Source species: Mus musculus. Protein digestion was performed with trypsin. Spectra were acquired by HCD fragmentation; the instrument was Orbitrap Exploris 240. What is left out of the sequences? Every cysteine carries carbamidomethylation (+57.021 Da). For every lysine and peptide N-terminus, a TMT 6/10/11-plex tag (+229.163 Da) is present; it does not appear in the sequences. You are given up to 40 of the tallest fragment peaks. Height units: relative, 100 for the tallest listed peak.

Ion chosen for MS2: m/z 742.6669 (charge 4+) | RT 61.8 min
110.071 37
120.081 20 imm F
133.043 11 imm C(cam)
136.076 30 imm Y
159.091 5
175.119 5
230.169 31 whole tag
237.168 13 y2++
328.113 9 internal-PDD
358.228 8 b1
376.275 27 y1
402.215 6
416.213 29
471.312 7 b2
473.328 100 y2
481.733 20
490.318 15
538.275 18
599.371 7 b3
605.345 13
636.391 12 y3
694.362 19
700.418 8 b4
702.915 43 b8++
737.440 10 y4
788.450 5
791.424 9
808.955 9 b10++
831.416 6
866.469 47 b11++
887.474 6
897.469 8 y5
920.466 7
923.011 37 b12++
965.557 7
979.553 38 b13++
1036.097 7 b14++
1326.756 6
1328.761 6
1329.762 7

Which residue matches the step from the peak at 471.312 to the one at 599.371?
With a residue mass of 128.059, glutamine (Q) matches the gap of 128.059.

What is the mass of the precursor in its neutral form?
2966.638 Da = 4 × (m/z − 1.00728).

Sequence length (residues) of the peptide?
The peptide is 19 residues long.

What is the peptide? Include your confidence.
QIQTFEAKPDDLLICTYPK
Confidence in the match: 99%
Not ruled out: none close